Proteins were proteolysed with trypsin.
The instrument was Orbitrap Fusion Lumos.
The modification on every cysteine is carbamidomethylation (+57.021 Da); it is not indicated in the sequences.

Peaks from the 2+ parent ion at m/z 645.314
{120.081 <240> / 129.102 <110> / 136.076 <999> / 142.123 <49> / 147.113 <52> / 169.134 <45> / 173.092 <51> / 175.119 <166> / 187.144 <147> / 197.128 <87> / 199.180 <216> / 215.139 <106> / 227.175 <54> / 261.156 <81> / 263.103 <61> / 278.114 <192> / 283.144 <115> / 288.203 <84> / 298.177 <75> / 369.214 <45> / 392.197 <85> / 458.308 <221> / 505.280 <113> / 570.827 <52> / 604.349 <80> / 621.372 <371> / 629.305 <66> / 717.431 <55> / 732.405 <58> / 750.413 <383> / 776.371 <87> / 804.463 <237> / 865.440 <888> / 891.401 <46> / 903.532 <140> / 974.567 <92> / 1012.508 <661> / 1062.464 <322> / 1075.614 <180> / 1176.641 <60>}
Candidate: GGYFDEYGIIR 99%
Modifications: none; Chemical formula: C60H84N14O18; Theoretical neutral mass: 1288.6088 Da; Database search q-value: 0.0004; Residues whose order the peaks leave open: G1-Y3, G8-I9
Fragment assignments:
| m/z | ion |
|---|---|
| 120.081 | imm(F) |
| 136.076 | imm(Y) |
| 175.119 | y1 |
| 199.180 | internal II-CO |
| 227.175 | internal II |
| 263.103 | internal FD |
| 278.114 | b3 |
| 288.203 | y2 |
| 458.308 | y4 |
| 604.349 | y5-NH3 |
| 621.372 | y5 |
| 732.405 | y6-H2O |
| 750.413 | y6 |
| 865.440 | y7 |
| 1012.508 | y8 |